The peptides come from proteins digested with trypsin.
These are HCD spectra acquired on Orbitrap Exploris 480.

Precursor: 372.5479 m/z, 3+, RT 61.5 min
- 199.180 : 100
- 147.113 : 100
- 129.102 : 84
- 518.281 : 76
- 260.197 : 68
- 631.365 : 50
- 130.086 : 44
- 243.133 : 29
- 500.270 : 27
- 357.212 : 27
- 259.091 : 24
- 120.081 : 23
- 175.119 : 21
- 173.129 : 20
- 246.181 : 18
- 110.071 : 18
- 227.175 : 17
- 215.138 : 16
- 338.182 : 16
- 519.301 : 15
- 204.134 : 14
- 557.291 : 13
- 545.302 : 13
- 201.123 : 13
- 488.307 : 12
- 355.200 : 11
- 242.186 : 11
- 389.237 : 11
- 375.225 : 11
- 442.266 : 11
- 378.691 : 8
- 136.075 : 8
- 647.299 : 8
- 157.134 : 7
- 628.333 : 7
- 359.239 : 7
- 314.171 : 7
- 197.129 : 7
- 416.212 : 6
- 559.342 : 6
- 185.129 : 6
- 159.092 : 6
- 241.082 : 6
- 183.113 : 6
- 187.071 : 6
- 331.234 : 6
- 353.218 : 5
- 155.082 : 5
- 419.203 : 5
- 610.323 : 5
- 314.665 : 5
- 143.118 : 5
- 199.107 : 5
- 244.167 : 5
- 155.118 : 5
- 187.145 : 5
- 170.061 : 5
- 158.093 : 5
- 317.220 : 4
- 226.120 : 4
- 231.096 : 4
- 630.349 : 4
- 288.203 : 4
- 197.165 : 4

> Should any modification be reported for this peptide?
No, none.

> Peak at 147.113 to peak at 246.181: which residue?
For a gap of 99.068, the match is valine (V), with residue mass 99.068.

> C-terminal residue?
Residue: lysine (K).

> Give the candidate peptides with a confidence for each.
KLEADALEVK
Estimated probability: 0.99

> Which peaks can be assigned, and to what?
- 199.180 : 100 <none>
- 147.113 : 100 <y1>
- 129.102 : 84 <y1-H2O>
- 518.281 : 76 <none>
- 260.197 : 68 <none>
- 631.365 : 50 <none>
- 130.086 : 44 <y1-NH3>
- 243.133 : 29 <none>
- 500.270 : 27 <none>
- 357.212 : 27 <y3-H2O>
- 259.091 : 24 <none>
- 120.081 : 23 <none>
- 175.119 : 21 <none>
- 173.129 : 20 <none>
- 246.181 : 18 <y2>
- 110.071 : 18 <none>
- 227.175 : 17 <none>
- 215.138 : 16 <none>
- 338.182 : 16 <none>
- 519.301 : 15 <none>
- 204.134 : 14 <none>
- 557.291 : 13 <b5>
- 545.302 : 13 <none>
- 201.123 : 13 <none>
- 488.307 : 12 <y4>
- 355.200 : 11 <none>
- 242.186 : 11 <b2>
- 389.237 : 11 <none>
- 375.225 : 11 <y3>
- 442.266 : 11 <b4>
- 378.691 : 8 <none>
- 136.075 : 8 <none>
- 647.299 : 8 <none>
- 157.134 : 7 <none>
- 628.333 : 7 <b6>
- 359.239 : 7 <none>
- 314.171 : 7 <int LEA>
- 197.129 : 7 <none>
- 416.212 : 6 <none>
- 559.342 : 6 <y5>
- 185.129 : 6 <none>
- 159.092 : 6 <none>
- 241.082 : 6 <none>
- 183.113 : 6 <none>
- 187.071 : 6 <none>
- 331.234 : 6 <none>
- 353.218 : 5 <b3-H2O>
- 155.082 : 5 <none>
- 419.203 : 5 <none>
- 610.323 : 5 <b6-H2O>
- 314.665 : 5 <b6++>
- 143.118 : 5 <none>
- 199.107 : 5 <none>
- 244.167 : 5 <none>
- 155.118 : 5 <none>
- 187.145 : 5 <none>
- 170.061 : 5 <none>
- 158.093 : 5 <none>
- 317.220 : 4 <none>
- 226.120 : 4 <none>
- 231.096 : 4 <none>
- 630.349 : 4 <none>
- 288.203 : 4 <none>
- 197.165 : 4 <none>

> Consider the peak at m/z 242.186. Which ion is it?
m/z 242.186 represents b2, namely the first 2 residues (KL), charge 1+.

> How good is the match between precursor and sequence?
Theoretical m/z = 372.5484, thus error = -1.4 ppm.